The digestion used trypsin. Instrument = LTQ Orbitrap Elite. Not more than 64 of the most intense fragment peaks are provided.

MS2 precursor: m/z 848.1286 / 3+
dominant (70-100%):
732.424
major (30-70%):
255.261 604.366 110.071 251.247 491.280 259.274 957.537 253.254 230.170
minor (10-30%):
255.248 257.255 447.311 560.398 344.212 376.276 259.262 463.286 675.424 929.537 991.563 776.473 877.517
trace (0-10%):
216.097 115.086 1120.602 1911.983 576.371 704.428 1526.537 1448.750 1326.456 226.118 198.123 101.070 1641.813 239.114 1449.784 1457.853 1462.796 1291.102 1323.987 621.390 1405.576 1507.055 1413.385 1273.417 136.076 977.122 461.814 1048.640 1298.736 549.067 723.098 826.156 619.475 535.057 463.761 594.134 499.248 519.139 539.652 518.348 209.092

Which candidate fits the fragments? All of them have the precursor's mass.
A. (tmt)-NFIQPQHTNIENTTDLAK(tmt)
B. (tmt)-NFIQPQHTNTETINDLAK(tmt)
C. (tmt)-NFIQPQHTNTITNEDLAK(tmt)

(tmt)-NFIQPQHTNIENTTDLAK(tmt), choice A.

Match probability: 0.99
Peaks accounted for: 376.276 y1+; 447.311 y2+; 560.398 y3+; 675.424 y4+; 776.473 y5+; 877.517 y6+; 991.563 y7+; 1120.602 y8+; 344.212 b1+; 491.280 b2+; 604.366 b3+; 732.424 b4+; 957.537 b6+; 463.286 a2+; 576.371 a3+; 704.428 a4+; 929.537 a6+; 198.123 int. QP-CO; 216.097 int. TN; 226.118 int. QP; 239.114 int. HT; 101.070 imm. Q; 110.071 imm. H; 230.170 intact tag